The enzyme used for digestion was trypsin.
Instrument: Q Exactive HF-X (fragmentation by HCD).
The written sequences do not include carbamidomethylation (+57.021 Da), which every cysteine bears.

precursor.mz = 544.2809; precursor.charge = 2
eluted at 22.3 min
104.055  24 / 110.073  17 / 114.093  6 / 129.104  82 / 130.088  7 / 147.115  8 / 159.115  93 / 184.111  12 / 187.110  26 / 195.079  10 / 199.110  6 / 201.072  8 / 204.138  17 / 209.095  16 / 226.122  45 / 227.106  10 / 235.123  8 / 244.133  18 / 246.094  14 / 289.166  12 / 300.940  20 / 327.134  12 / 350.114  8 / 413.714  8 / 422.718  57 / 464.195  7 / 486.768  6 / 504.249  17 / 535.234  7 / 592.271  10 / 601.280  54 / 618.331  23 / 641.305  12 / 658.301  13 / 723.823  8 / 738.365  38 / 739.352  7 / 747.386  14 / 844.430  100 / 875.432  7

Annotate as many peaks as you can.
289.166 y2, 618.331 y5, 844.430 y7, 422.718 y7++, 486.768 y8++, 244.133 b2, 413.714 y7-H2O++, 226.122 b2-H2O, 227.106 b2-NH3

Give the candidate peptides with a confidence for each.
DKPETVENR, 98%

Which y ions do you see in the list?
y2, y5, y7 and y8.